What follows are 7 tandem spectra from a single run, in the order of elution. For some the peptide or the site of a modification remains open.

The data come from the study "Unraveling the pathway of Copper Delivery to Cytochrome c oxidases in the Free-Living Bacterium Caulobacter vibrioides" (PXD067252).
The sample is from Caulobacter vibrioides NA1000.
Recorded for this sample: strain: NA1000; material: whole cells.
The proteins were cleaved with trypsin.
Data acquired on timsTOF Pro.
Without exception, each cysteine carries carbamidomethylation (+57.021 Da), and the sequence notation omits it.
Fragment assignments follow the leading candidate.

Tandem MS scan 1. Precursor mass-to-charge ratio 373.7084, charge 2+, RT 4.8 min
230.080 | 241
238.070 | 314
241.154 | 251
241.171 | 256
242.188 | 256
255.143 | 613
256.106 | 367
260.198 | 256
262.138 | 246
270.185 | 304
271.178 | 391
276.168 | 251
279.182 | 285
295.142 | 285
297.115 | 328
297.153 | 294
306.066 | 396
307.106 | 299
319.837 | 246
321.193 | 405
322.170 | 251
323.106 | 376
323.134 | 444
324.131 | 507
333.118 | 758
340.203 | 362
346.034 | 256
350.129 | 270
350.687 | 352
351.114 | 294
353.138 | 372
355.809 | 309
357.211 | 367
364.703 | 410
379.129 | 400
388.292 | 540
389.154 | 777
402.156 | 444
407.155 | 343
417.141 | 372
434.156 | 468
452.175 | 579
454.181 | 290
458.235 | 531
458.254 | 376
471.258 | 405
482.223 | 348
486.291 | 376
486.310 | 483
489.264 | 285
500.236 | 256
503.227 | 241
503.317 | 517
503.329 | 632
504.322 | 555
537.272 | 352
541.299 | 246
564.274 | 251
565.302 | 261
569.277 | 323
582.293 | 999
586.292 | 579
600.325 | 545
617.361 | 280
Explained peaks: nothing assigned
Rank 1: unidentified

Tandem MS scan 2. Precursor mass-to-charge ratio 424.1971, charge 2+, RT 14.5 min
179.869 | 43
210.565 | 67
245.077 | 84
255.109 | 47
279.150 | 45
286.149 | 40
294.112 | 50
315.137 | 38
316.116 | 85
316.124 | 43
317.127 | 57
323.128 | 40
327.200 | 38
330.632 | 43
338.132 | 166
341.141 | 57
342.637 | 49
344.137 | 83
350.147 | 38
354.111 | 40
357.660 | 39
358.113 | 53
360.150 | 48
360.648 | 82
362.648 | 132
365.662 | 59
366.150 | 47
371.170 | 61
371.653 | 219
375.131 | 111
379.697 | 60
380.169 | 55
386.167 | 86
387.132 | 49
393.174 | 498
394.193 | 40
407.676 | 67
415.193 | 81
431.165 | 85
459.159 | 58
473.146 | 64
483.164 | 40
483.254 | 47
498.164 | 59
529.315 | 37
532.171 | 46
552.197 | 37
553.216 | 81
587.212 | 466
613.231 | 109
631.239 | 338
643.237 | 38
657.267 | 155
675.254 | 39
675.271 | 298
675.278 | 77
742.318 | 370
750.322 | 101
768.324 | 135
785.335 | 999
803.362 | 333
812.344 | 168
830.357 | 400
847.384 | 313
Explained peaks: nothing assigned
Rank 1: not identified

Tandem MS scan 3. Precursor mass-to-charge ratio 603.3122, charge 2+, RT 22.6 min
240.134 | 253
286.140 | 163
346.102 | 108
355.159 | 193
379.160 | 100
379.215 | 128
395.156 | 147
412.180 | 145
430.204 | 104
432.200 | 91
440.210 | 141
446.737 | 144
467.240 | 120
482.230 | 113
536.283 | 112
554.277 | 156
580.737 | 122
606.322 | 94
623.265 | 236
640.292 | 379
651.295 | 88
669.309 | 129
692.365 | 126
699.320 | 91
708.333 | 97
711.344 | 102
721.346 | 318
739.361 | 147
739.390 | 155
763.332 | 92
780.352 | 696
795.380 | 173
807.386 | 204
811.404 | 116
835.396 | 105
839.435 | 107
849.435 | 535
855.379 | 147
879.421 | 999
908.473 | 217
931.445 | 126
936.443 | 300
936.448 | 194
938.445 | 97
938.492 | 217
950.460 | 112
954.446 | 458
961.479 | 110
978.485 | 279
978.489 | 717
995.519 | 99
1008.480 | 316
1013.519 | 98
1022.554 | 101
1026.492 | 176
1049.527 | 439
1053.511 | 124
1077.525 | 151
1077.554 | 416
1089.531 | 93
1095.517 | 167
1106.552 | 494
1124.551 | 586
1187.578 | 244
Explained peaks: nothing assigned
Rank 1: unassigned

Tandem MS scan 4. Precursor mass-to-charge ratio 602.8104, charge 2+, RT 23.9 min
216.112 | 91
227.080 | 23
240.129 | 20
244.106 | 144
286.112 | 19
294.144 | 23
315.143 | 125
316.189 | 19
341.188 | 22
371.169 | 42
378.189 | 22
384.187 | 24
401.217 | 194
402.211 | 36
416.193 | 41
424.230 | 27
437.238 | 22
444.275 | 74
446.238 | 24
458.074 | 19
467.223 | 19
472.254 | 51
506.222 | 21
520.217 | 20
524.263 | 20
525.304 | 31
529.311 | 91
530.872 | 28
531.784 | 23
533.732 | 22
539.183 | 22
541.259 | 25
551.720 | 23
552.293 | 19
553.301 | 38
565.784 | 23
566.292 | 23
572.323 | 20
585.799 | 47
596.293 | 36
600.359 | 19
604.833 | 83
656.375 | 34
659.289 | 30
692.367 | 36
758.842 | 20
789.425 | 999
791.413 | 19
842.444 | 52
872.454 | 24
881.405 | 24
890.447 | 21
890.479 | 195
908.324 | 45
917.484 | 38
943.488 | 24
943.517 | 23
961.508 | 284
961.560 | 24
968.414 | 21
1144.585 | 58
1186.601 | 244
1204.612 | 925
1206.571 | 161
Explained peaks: nothing assigned
Rank 1: none found

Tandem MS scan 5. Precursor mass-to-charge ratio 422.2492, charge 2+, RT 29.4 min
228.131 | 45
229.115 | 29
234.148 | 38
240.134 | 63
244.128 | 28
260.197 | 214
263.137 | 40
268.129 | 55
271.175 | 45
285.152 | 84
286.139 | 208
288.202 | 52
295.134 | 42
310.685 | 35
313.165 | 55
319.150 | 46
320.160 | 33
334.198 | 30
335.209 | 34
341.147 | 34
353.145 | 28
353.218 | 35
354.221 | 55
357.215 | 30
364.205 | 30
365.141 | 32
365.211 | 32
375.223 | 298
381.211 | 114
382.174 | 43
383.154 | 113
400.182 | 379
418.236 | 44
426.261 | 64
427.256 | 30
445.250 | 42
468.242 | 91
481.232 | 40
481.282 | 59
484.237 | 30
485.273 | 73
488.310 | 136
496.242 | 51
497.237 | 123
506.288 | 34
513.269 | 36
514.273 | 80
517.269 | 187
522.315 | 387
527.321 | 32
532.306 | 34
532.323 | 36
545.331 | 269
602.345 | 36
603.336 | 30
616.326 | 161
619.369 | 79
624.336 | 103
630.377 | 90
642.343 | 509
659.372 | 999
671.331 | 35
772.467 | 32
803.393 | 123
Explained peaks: y2 +LK 260.197, y3 +D 375.223, y4 +I 488.310, y5 +G 545.331, y6 +N 659.372, y7 +L 772.467, y3-H2O 357.215, y5-H2O 527.321, y6-NH3 642.343, a3 271.175, int GID 286.139, int NGID 400.182
Rank 1: ALNGIDLK (confidence 95%)
Theoretical neutral mass: 842.4862 Da; From protein: ABC transporter ATP-binding protein (CCNA_00188, A0A0H3C4N4); Order not shown by the fragments: L7-K8

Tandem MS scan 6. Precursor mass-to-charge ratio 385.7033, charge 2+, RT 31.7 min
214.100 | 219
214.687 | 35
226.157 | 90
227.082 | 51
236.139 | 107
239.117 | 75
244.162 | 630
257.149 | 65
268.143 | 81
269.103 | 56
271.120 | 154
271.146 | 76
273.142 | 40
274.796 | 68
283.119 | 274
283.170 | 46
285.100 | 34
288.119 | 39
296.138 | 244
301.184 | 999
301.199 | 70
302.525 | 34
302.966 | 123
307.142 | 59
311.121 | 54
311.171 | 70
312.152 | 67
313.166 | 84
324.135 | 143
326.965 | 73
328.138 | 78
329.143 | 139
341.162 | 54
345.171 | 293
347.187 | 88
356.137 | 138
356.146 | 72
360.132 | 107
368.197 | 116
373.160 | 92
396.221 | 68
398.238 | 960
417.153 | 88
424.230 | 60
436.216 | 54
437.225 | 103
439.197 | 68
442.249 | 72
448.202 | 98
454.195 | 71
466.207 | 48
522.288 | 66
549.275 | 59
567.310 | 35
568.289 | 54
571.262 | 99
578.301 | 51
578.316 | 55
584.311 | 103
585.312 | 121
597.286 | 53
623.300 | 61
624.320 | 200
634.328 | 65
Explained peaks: nothing assigned
Rank 1: no peptide assigned

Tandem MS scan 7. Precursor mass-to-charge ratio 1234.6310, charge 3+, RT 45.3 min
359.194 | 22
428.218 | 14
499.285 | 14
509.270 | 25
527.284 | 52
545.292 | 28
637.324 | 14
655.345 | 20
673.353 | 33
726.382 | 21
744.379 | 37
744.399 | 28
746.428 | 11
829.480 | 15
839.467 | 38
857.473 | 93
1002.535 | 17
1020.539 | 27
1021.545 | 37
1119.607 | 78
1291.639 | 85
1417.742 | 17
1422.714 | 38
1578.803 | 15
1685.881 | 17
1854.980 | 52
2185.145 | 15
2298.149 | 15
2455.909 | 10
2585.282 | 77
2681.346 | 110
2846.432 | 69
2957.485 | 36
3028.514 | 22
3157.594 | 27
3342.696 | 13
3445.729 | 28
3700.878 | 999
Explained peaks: nothing assigned
Rank 1: unidentified
A peptide near this m/z would explain some peaks: GSITSVQAIYVPADDLTDPAPATSFAHLDATTVLSR [z=3] - b4 359.194, b6 545.292, b7 673.353, b9 857.473, b10 1020.539, b11 1119.607, y13 1417.742, y18 1854.980, y26 2681.346, y28 2957.485, y29 3028.514, y32 3342.696